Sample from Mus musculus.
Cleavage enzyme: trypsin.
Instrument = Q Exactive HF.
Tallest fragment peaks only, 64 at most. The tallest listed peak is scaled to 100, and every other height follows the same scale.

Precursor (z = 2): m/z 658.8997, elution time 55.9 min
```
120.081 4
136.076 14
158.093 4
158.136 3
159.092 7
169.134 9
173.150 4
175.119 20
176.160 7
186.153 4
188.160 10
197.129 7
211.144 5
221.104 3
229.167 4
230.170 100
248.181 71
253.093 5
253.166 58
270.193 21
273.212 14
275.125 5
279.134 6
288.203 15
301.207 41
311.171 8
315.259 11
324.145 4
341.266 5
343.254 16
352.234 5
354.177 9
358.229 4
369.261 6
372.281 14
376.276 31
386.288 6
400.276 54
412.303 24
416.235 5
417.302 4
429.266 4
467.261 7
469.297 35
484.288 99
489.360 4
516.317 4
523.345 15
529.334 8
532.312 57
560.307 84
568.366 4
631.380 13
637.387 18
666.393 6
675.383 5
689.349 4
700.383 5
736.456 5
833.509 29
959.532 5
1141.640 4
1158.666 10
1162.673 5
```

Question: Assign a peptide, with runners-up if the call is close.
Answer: LRVDPVNFK(+229.16)
Confidence: 99%
Competing matches: none

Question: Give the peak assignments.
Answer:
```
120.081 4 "imm F"
136.076 14 "n/a"
158.093 4 "n/a"
158.136 3 "n/a"
159.092 7 "n/a"
169.134 9 "n/a"
173.150 4 "n/a"
175.119 20 "n/a"
176.160 7 "n/a"
186.153 4 "n/a"
188.160 10 "n/a"
197.129 7 "n/a"
211.144 5 "n/a"
221.104 3 "n/a"
229.167 4 "n/a"
230.170 100 "cleaved tag"
248.181 71 "n/a"
253.093 5 "n/a"
253.166 58 "b2-NH3"
270.193 21 "b2"
273.212 14 "n/a"
275.125 5 "n/a"
279.134 6 "n/a"
288.203 15 "n/a"
301.207 41 "n/a"
311.171 8 "internal-PVN"
315.259 11 "n/a"
324.145 4 "n/a"
341.266 5 "a3"
343.254 16 "n/a"
352.234 5 "b3-NH3"
354.177 9 "n/a"
358.229 4 "n/a"
369.261 6 "b3"
372.281 14 "n/a"
376.276 31 "y1"
386.288 6 "n/a"
400.276 54 "n/a"
412.303 24 "n/a"
416.235 5 "n/a"
417.302 4 "n/a"
429.266 4 "n/a"
467.261 7 "b4-NH3"
469.297 35 "n/a"
484.288 99 "b4"
489.360 4 "n/a"
516.317 4 "n/a"
523.345 15 "y2"
529.334 8 "n/a"
532.312 57 "n/a"
560.307 84 "n/a"
568.366 4 "n/a"
631.380 13 "n/a"
637.387 18 "y3"
666.393 6 "n/a"
675.383 5 "n/a"
689.349 4 "n/a"
700.383 5 "n/a"
736.456 5 "y4"
833.509 29 "y5"
959.532 5 "n/a"
1141.640 4 "n/a"
1158.666 10 "n/a"
1162.673 5 "n/a"
```